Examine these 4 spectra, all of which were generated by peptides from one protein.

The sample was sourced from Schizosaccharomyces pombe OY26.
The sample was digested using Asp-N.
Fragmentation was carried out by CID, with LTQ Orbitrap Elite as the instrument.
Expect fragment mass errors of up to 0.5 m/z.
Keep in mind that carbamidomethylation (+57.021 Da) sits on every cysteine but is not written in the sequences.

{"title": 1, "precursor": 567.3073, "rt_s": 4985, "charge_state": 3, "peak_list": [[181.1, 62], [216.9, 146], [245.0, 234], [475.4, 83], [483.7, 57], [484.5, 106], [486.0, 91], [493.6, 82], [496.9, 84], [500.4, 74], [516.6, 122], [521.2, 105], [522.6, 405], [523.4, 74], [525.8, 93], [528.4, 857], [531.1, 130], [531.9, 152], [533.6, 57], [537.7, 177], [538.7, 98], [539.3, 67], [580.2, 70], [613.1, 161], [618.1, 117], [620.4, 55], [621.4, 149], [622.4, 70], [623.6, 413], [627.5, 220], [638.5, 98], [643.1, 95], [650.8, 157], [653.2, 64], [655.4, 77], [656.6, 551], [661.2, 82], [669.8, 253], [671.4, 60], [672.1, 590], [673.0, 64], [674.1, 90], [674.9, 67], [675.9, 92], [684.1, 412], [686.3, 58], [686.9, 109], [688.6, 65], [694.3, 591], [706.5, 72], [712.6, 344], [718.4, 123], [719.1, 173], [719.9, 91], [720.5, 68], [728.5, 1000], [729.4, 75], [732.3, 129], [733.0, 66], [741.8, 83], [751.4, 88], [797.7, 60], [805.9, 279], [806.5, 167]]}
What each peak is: y5 at 638.5; y6 +L at 751.4; y11²⁺ at 672.1; y12²⁺ +L at 728.5; b2 +DE at 245.0; b8²⁺ at 475.4; b9²⁺ +L at 531.9; b12²⁺ +KSW at 732.3; b13²⁺ +F at 805.9; y5-H2O at 620.4
First choice: DELTSKKFLKSWFA - 0.99

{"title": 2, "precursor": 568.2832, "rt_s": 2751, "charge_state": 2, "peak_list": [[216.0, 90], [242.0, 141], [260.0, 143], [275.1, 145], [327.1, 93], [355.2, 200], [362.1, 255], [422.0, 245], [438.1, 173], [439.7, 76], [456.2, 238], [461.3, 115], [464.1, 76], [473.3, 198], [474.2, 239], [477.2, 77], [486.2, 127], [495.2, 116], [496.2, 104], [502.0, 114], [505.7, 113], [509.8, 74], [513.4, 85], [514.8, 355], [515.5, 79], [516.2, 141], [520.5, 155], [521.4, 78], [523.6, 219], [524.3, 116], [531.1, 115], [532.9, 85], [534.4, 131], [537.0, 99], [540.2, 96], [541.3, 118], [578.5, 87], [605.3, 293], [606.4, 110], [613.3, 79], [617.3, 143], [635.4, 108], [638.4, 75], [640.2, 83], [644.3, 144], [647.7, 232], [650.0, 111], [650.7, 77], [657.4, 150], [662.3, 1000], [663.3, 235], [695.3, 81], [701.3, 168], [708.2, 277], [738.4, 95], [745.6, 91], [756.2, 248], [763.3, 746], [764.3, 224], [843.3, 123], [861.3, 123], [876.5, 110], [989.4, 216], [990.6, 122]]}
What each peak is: y3 +KGA at 275.1; y4 +S at 362.1; y5 +V at 461.3; y7 +GS at 605.3; y8 +G at 662.3; y9 +T at 763.3; y10 +L at 876.5; b3 +DGS at 260.0; b5 +LT at 474.2; b6 +G at 531.1; b10 at 861.3; b11 +K at 989.4; y8-H2O at 644.3; b3-H2O at 242.0; b4-H2O at 355.2; b5-H2O at 456.2; b9-H2O at 756.2; b10-H2O at 843.3; b12-H2O²⁺ at 514.8; y7 iso1 at 606.4; y8 iso1 at 663.3; y9 iso1 at 764.3
First choice: DGSLTGGSVSKGA - 0.99

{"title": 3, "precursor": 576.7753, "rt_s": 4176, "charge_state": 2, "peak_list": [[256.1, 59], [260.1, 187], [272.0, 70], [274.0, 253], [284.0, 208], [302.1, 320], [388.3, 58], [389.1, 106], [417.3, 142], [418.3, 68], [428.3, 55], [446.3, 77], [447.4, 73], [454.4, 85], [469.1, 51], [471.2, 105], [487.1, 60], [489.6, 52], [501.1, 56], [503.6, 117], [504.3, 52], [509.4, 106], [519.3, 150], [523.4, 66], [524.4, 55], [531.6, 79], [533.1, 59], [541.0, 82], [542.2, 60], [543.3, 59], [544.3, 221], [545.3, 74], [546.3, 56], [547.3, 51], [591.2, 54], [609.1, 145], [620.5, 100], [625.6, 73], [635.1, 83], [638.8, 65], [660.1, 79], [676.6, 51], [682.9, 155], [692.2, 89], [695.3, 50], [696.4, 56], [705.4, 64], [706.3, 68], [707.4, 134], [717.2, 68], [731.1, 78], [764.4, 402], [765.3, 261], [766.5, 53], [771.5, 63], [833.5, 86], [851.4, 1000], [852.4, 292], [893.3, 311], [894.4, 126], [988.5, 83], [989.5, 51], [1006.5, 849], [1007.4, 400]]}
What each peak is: y2 +IQ at 260.1; y4 +GA at 388.3; y5 +R at 544.3; y6 +Y at 707.4; y7 +G at 764.4; y8 +S at 851.4; y9²⁺ +W at 519.3; b2 +DW at 302.1; b3 +S at 389.1; b4 +G at 446.3; b5 +Y at 609.1; b6 +R at 765.3; b8 +GA at 893.3; b9 +I at 1006.5; y8-H2O at 833.5; y8-H2O²⁺ at 417.3; b2-H2O at 284.0; b4-H2O at 428.3; b5-H2O at 591.2; b9-H2O at 988.5; a2 at 274.0; y5 iso1 at 545.3; b6 iso1 at 766.5; y8 iso1 at 852.4; b8 iso1 at 894.4; b9 iso1 at 1007.4
First choice: DWSGYRGAIQ - 0.99

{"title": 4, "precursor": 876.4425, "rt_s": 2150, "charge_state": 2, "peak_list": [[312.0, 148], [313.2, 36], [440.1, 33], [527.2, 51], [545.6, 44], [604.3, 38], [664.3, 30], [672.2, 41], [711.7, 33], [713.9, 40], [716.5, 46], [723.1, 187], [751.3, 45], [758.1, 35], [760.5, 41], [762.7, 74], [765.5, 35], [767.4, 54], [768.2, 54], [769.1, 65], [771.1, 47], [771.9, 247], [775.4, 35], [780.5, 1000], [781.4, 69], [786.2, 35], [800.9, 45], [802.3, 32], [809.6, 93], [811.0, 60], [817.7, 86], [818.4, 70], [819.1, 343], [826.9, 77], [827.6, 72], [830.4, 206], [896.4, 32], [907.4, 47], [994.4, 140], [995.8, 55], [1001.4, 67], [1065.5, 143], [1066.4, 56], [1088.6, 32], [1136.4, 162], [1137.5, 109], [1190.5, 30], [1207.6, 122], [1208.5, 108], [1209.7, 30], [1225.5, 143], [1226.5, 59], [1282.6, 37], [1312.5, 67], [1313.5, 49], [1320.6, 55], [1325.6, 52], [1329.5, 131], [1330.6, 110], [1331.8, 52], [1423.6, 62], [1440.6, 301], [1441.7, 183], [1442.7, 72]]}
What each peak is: y3 +HGV at 312.0; y4 +K at 440.1; y6 +HS at 664.3; y7 +S at 751.3; y8 +R at 907.4; y9 +S at 994.4; y10 +A at 1065.5; y11 +A at 1136.4; y12 +A at 1207.6; y13 +L at 1320.6; y16²⁺ +TSQ at 819.1; b10 at 1001.4; b12 +SH at 1225.5; b13 +S at 1312.5; b14 +K at 1440.6; b16²⁺ +HG at 817.7; y12-NH3 at 1190.5; b14-NH3 at 1423.6; b15-H2O²⁺ at 780.5; y10 iso1 at 1066.4; y11 iso1 at 1137.5; b12 iso1 at 1226.5; b13 iso1 at 1313.5; b14 iso1 at 1441.7
First choice: DTSQLAAASRSHSKHGV - 0.99

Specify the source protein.
L-2-aminoadipate reductase (lys1, P40976).

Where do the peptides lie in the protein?
DWSGYRGAIQ (273-282), DGSLTGGSVSKGA (423-435), DELTSKKFLKSWFA (681-694), DTSQLAAASRSHSKHGV (862-878).

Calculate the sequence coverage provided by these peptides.
Covered: 54 of 1419 residues = 4%.